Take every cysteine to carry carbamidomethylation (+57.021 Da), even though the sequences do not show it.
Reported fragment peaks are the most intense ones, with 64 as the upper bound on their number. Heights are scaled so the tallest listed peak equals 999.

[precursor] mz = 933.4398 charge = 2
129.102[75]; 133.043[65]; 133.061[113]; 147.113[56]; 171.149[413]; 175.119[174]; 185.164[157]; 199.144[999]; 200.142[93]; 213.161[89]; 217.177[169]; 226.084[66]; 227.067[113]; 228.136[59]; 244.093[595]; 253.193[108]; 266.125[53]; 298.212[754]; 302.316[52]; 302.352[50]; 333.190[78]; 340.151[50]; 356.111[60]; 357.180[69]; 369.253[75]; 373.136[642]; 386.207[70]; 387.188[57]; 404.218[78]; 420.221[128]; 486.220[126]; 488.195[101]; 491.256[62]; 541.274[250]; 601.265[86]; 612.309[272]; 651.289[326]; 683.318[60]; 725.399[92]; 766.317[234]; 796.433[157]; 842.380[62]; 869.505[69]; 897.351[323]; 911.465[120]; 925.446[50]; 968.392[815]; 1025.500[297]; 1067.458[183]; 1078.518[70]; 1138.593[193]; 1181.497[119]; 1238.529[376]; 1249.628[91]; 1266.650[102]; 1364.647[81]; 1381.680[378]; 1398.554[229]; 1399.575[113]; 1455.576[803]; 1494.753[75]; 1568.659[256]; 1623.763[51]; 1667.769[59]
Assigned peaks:
133.043  imm(C(cam))
171.149  a_2+
175.119  y_1+
185.164  int VI-CO
199.144  b_2+
213.161  int VI
298.212  b_3+
333.190  y_3+
420.221  y_4+
491.256  y_5+
651.289  y_6+
766.317  y_7+
897.351  y_8+
968.392  y_9+
1067.458  y_10+
1181.497  y_11+
1238.529  y_12+
1398.554  y_13+
1455.576  y_14+
1568.659  y_15+
Proposed sequence: VVVIGCGNVAMDCASSAR, almost certain
PTMs: only the fixed ones
Molecular formula: C74H128N24O26S3
Precursor mass error: +3.0 ppm
Explained intensity: 54%
Bond coverage: 15 of 17
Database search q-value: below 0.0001
Observed mass: 1864.865 Da

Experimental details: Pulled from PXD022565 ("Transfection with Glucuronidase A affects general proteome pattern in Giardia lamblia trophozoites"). This sample is of Giardia duodenalis assemblage B origin. Conditions of this sample: strain: WBC6; material: trophozoites; genotype: wild type (untransfected); medium: modified TYI-S-33. Peptides were generated by digestion with trypsin. Note that the data were acquired on Q Exactive HF with HCD fragmentation.